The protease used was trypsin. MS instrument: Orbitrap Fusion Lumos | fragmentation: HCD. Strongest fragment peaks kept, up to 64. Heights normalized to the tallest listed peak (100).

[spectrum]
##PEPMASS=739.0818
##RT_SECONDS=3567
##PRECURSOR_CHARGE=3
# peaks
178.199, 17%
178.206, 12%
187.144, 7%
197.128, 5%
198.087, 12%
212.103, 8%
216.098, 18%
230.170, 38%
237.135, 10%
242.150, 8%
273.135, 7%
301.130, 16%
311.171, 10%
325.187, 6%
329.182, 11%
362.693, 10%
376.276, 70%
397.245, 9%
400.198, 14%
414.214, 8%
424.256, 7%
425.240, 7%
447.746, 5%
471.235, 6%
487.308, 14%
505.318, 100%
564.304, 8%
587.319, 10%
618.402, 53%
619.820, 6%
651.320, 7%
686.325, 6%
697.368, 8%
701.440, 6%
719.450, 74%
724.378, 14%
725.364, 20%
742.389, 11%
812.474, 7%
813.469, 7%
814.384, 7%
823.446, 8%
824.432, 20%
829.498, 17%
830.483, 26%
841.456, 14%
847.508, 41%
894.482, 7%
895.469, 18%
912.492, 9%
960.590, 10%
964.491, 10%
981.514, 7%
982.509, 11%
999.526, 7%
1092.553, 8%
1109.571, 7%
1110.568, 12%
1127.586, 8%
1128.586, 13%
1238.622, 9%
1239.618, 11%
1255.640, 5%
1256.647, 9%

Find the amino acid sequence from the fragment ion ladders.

The precursor's neutral mass is 2214.224 Da, given m/z 739.0818 and charge 3+.

y series, C-terminal residue first, counted from water plus a proton (19.018):
y1 376.276: +357.258 = K(+229.16)
y2 505.318: +129.042 = E
y3 618.402: +113.084 = L/I
y4 719.450: +101.048 = T
y5 847.508: +128.058 = Q
y6 960.590: +113.082 = L/I
The gap from the last y ion to the whole peptide (MH+) is 1254.64, which corresponds to unidentified residues

b series read N-terminus first; origin at a proton (1.007):
b2 216.098: +215.091 = a mass that would fit N + T, or Q + S
b3 329.182: +113.084 = L/I
b ion 742.389: +413.207 = unidentified residues
b ion 841.456: +99.067 = V
b ion 912.492: +71.036 = A
b ion 999.526: +87.034 = S
b ion 1127.586: +128.060 = Q
b ion 1255.640: +128.054 = Q

Together the steps give [215.091]L[413.207]VASQQLQTLEK[+229.1629], with each open stretch written as its mass. L stands for leucine or isoleucine, which have the same mass.

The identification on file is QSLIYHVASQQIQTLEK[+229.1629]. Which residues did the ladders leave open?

215.091: QS, 215.091 by calculation
413.207: IYH, 413.206 by calculation
Whole peptide: calculated 2214.221 Da, measured 2214.224.

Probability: 0.99
Labelled peaks:
198.087 → b2-H2O
216.098 → b2
230.170 → intact tag
237.135 → internal-HV
242.150 → internal-QI
273.135 → internal-YH-CO
301.130 → internal-YH
311.171 → b3-H2O
329.182 → b3
362.693 → b6-H2O++
376.276 → y1
400.198 → internal-YHV
414.214 → internal-IYH
424.256 → y5++
425.240 → b4-NH3
447.746 → b8-H2O++
471.235 → internal-YHVA
487.308 → y2-H2O
505.318 → y2
587.319 → b5-H2O
618.402 → y3
701.440 → y4-H2O
719.450 → y4
724.378 → b6-H2O
725.364 → b6-NH3
742.389 → b6
823.446 → b7-H2O
824.432 → b7-NH3
829.498 → y5-H2O
830.483 → y5-NH3
841.456 → b7
847.508 → y5
894.482 → b8-H2O
895.469 → b8-NH3
912.492 → b8
960.590 → y6
981.514 → b9-H2O
999.526 → b9
1109.571 → b10-H2O
1127.586 → b10
1238.622 → b11-NH3
1239.618 → b11-NH3 isotope
1255.640 → b11